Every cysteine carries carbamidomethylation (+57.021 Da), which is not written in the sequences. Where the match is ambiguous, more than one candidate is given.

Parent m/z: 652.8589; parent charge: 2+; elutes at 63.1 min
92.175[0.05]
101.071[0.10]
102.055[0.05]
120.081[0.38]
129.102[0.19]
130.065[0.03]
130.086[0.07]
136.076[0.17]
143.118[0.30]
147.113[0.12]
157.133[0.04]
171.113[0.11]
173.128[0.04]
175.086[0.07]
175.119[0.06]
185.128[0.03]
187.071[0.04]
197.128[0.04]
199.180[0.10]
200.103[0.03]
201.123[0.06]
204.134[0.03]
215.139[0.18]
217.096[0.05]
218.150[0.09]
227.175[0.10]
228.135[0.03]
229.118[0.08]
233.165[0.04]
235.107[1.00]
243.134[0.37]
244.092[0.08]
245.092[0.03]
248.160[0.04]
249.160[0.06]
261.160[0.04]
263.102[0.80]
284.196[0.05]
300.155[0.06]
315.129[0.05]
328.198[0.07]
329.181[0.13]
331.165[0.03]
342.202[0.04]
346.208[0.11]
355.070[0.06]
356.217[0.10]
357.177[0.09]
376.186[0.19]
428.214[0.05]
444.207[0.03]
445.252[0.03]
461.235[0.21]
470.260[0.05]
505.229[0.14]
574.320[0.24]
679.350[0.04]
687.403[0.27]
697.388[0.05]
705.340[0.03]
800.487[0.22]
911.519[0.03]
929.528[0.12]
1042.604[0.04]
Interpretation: DFLEIIIDQAK, probability 99%
Calculated monoisotopic mass: 1303.7024 Da | Matched intensity: 80% | Bonds covered: 9 of 10 | Source protein: Thiazole synthase (thiG, B6EGV5) | Protein positions: 168-178 | Taxon: Aliivibrio salmonicida | Order taken from the database: D1-F2
Fragment ions:
| m/z | ion |
|---|---|
| 147.113 | y1 |
| 218.150 | y2 |
| 346.208 | y3 |
| 461.235 | y4 |
| 574.320 | y5 |
| 687.403 | y6 |
| 800.487 | y7 |
| 929.528 | y8 |
| 1042.604 | y9 |
| 263.102 | b2 |
| 376.186 | b3 |
| 505.229 | b4 |
| 129.102 | y1-H2O |
| 130.086 | y1-NH3 |
| 201.123 | y2-NH3 |
| 328.198 | y3-H2O |
| 329.181 | y3-NH3 |
| 444.207 | y4-NH3 |
| 911.519 | y8-H2O |
| 245.092 | b2-H2O |
| 235.107 | a2 |
| 199.180 | internal II-CO |
| 200.103 | internal QA |
| 215.139 | internal LE-CO |
| 227.175 | internal II |
| 229.118 | internal ID |
| 233.165 | internal FL-CO |
| 243.134 | internal LE |
| 244.092 | internal DQ |
| 261.160 | internal FL |
| 315.129 | internal DQA |
| 342.202 | internal IID |
| 356.217 | internal LEI |
| 357.177 | internal IDQ |
| 428.214 | internal IDQA |
| 470.260 | internal IIDQ |
| 101.071 | imm Q |
| 102.055 | imm E |
| 120.081 | imm F |

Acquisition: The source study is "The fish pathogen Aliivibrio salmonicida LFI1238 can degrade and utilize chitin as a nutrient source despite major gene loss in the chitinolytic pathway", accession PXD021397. Sample species: Aliivibrio salmonicida LFI1238. Sample details: strain: LFI1238; medium: minimal medium with 1% beta-chitin as sole carbon source; time: mid-exponential phase. Proteolysis was carried out with trypsin. Tandem mass spectra were obtained on Q Exactive by means of HCD fragmentation.